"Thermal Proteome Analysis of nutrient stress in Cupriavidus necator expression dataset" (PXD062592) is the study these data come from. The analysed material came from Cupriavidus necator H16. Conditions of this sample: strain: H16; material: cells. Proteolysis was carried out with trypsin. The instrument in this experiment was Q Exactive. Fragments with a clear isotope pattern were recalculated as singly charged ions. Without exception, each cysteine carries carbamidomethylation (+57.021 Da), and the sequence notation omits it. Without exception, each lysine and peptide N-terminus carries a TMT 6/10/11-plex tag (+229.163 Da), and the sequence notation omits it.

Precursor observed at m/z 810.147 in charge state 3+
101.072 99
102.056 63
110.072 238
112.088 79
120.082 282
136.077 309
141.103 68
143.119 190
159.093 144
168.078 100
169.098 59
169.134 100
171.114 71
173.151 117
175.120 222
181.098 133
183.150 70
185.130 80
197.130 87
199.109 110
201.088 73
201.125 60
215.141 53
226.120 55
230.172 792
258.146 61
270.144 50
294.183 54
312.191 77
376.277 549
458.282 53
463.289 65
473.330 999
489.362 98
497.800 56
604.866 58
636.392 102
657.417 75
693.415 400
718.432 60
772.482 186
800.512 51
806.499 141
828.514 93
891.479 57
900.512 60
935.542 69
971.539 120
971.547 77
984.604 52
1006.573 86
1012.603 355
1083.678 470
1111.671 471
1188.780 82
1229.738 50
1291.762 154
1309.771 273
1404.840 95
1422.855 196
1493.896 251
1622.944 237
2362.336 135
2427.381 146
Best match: RLESLPSVPTLAELGYPK, probability 99%
Mods: only the fixed ones
Molecular formula: C106[13C]8H188N24[15N]2O31
Calculated mass: 2427.4143 Da
Bonds covered: 13 of 17
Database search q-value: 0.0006
Fragment assignments:
- 376.277: y1
- 473.330: y2
- 636.392: y3
- 693.415: y4
- 806.499: y5
- 935.542: y6
- 1006.573: y7
- 828.514: b5
- 463.289: b6 2+
- 1012.603: b7
- 1111.671: b8
- 604.866: b9 2+
- 1309.771: b10
- 1422.855: b11
- 1493.896: b12
- 1622.944: b13
- 497.800: b7-H2O 2+
- 1291.762: b10-H2O
- 1404.840: b11-H2O
- 984.604: a7
- 1083.678: a8
- 143.119: internal LG-CO
- 169.134: internal VP-CO
- 171.114: internal LG
- 181.098: internal PT-H2O
- 185.130: internal LA
- 197.130: internal VP
- 199.109: internal PT
- 201.088: internal AE
- 201.125: internal SL
- 215.141: internal TL
- 294.183: internal PTL-H2O
- 312.191: internal PTL
- 102.056: immonium E
- 112.088: immonium R-NH3
- 136.077: immonium Y
- 230.172: whole tag